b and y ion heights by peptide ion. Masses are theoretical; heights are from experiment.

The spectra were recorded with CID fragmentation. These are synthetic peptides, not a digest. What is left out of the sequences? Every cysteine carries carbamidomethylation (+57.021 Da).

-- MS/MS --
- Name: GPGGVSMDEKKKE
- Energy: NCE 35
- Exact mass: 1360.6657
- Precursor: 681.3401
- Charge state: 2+
  269.124   2 b4
  276.155   12 y2
  368.193   7 b5
  404.250   7 y3
  532.345   9 y4
  575.792   5 y10^2
  586.265   5 b7
  604.303   23 y11^2
  607.814   100 b12^2
  652.829   9 y12^2
  661.388   18 y5
  701.292   6 b8
  776.415   2 y6
  830.335   2 b9
  907.455   6 y7
  958.430   13 b10
  994.487   23 y8
  1086.525   20 b11
  1093.556   1 y9
  1150.577   2 y10
  1207.599   2 y11

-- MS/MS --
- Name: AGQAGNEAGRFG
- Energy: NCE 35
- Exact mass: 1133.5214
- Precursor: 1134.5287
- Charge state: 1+
  379.209   3 y3
  385.183   2 b5
  436.230   4 y4
  499.226   5 b6
  507.267   90 y5
  628.269   8 b7
  636.310   8 y6
  699.306   6 b8
  750.353   10 y7
  756.327   2 b9
  807.374   20 y8
  878.411   36 y9
  912.428   100 b10
  1006.470   20 y10
  1059.497   29 b11
  1063.492   10 y11

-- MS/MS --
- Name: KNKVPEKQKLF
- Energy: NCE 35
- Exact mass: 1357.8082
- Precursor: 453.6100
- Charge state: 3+
  166.086   42 y1
  243.145   12 b2
  279.170   17 y2
  332.213   12 y5^2
  348.706   8 b6^2
  371.240   12 b3
  396.734   17 y6^2
  412.753   17 b7^2
  445.261   100 y7^2
  470.309   12 b4
  476.782   4 b8^2
  494.795   12 y8^2
  535.324   12 y4
  540.830   38 b9^2
  558.842   21 y9^2
  597.372   83 b10^2
  615.864   100 y10^2
  663.419   12 y5
  696.404   4 b6
  889.514   21 y7

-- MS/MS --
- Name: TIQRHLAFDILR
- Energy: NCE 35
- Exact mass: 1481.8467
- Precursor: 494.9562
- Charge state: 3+
  175.119   3 y1
  215.139   4 b2
  288.203   3 y2
  318.682   13 b5^2
  332.195   1 y5^2
  375.224   50 b6^2
  401.287   22 y3
  410.743   55 b7^2
  424.255   6 y7^2
  484.277   11 b8^2
  499.299   2 b4
  516.314   17 y4
  541.791   26 b9^2
  570.835   7 y9^2
  598.333   6 b10^2
  634.865   100 y10^2
  636.358   49 b5
  654.875   3 b11^2
  663.382   57 y5
  691.407   3 y11^2
  734.420   47 y6
  749.442   2 b6
  820.479   2 b7
  847.504   5 y7

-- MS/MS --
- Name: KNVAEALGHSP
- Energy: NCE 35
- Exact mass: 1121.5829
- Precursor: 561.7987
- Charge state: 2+
  203.103   4 y2
  243.145   1 b2
  340.162   1 y3
  342.214   4 b3
  355.677   3 y7^2
  391.196   3 y8^2
  397.183   6 y4
  413.251   4 b4
  440.730   3 y9^2
  460.751   19 b9^2
  497.751   13 y10^2
  504.267   100 b10^2
  510.267   10 y5
  542.293   11 b5
  581.304   3 y6
  613.330   4 b6
  710.347   7 y7
  726.414   9 b7
  781.384   6 y8
  783.436   11 b8
  880.452   9 y9
  920.495   10 b9
  994.495   16 y10
  1007.527   11 b10

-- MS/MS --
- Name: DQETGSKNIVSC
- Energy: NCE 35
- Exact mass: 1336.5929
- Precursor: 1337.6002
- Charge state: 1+
  474.183   3 b4
  478.233   1 y4
  531.205   3 b5
  592.276   1 y5
  618.237   11 b6
  720.371   16 y6
  746.332   13 b7
  807.403   13 y7
  860.374   31 b8
  864.424   22 y8
  965.472   40 y9
  973.458   89 b9
  1072.527   100 b10
  1094.515   16 y10
  1159.559   46 b11
  1222.573   62 y11

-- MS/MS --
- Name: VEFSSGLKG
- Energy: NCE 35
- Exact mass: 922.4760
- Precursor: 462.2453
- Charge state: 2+
  204.134   4 y2
  229.118   46 b2
  348.190   2 y7^2
  374.240   4 y4
  376.187   5 b3
  412.711   2 y8^2
  424.729   8 b8^2
  548.304   13 y6
  695.372   100 y7
  720.356   8 b7
  824.415   6 y8

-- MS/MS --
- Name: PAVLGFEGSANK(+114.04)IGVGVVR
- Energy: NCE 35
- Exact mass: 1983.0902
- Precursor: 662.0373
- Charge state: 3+
  268.166   21 b3
  274.187   5 y2
  373.256   3 y3
  381.250   15 b4
  430.277   26 y4
  438.271   5 b5
  471.298   6 y8^2
  528.320   5 y9^2
  529.346   14 y5
  563.838   5 y10^2
  585.340   14 b6
  586.367   100 y6
  607.354   4 y11^2
  635.865   13 y12^2
  643.330   15 b12^2
  699.451   42 y7
  700.386   23 y13^2
  714.382   14 b7
  728.383   4 b14^2
  771.404   5 b8
  773.920   15 y14^2
  777.917   7 b15^2
  802.431   88 y15^2
  806.428   2 b16^2
  855.962   3 b17^2
  858.436   35 b9
  905.497   3 b18^2
  908.507   26 y17^2
  929.473   5 b10
  941.589   4 y8
  944.026   7 y18^2
  1043.516   5 b11
  1055.632   3 y9
  1126.669   1 y10

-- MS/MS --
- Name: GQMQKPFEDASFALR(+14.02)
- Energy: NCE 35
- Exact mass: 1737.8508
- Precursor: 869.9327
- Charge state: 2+
  302.219   7 y2
  317.128   3 b3
  445.186   5 b4
  520.324   1 y4
  573.281   2 b5
  583.796   3 y10^2
  607.356   2 y5
  610.274   7 b11^2
  647.843   8 y11^2
  678.393   11 y6
  711.872   2 y12^2
  777.393   17 y13^2
  793.420   6 y7
  817.403   1 b7
  922.463   3 y8
  946.445   2 b8
  1061.472   6 b9
  1069.531   2 y9
  1166.584   100 y10
  1294.679   9 y11
  1422.738   1 y12
  1437.647   13 b13
  1550.731   2 b14

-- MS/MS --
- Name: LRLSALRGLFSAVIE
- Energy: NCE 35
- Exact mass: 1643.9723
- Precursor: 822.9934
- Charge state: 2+
  261.145   5 y2
  270.192   7 b2
  360.213   3 y3
  383.277   3 b3
  405.769   3 b7^2
  431.250   2 y4
  434.280   2 b8^2
  470.309   4 b4
  490.822   4 b9^2
  496.282   2 y9^2
  518.282   4 y5
  541.346   10 b5
  552.824   2 y10^2
  564.356   11 b10^2
  588.343   2 y11^2
  607.872   9 b11^2
  631.859   1 y12^2
  643.391   33 b12^2
  654.430   12 b6
  665.350   2 y6
  688.401   5 y13^2
  692.925   100 b13^2
  749.467   92 b14^2
  766.451   13 y14^2
  778.435   5 y7
  810.531   14 b7
  867.552   4 b8
  980.636   3 b9
  991.557   6 y9
  1104.641   7 y10
  1127.705   2 b10
  1175.678   6 y11
  1214.737   2 b11
  1262.710   12 y12
  1375.794   34 y13
  1384.842   6 b13

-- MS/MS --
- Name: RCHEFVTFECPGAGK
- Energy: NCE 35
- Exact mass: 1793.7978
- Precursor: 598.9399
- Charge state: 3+
  204.134   5 y2
  215.126   11 y5^2
  227.603   2 b3^2
  275.171   3 y3
  292.124   16 b4^2
  317.139   2 b2
  332.193   3 y4
  359.663   3 y7^2
  365.658   85 b5^2
  415.192   66 b6^2
  429.246   25 y5
  433.197   17 y8^2
  454.198   12 b3
  465.716   57 b7^2
  483.721   26 y9^2
  533.255   9 y10^2
  539.250   19 b8^2
  583.241   28 b4
  589.276   100 y6
  603.772   5 b9^2
  671.311   3 y12^2
  683.787   32 b10^2
  718.319   58 y7
  730.309   23 b5
  732.313   6 b11^2
  739.840   3 y13^2
  760.824   6 b12^2
  796.343   30 b13^2
  819.856   1 y14^2
  824.853   7 b14^2
  829.377   31 b6
  865.387   49 y8
  930.425   10 b7
  966.435   69 y9
  1065.503   10 y10
  1077.493   3 b8
  1212.572   2 y11

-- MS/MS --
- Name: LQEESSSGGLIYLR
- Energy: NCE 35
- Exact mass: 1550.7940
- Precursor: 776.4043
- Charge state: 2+
  242.150   11 b2
  288.203   10 y2
  371.193   11 b3
  439.758   2 y8^2
  451.266   100 y3
  483.274   4 y9^2
  500.235   16 b4
  526.790   3 y10^2
  564.350   48 y4
  587.267   12 b5
  591.312   3 y11^2
  655.833   15 y12^2
  674.299   15 b6
  677.434   18 y5
  719.862   14 y13^2
  734.456   29 y6
  761.331   22 b7
  791.477   64 y7
  818.353   7 b8
  875.374   6 b9
  878.509   57 y8
  965.541   54 y9
  988.458   24 b10
  1052.573   62 y10
  1101.542   63 b11
  1181.616   41 y11
  1264.606   17 b12
  1310.659   96 y12
  1377.690   19 b13

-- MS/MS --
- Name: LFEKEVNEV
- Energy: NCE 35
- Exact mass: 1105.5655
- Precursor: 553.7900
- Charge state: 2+
  247.129   4 y2
  261.160   36 b2
  361.172   19 y3
  390.202   12 b3
  430.729   4 b7^2
  460.240   3 y4
  495.251   100 b8^2
  497.248   4 y8^2
  518.297   6 b4
  589.283   5 y5
  647.340   6 b5
  717.378   17 y6
  746.408   48 b6
  846.420   74 y7
  860.451   24 b7
  989.494   22 b8
  993.489   5 y8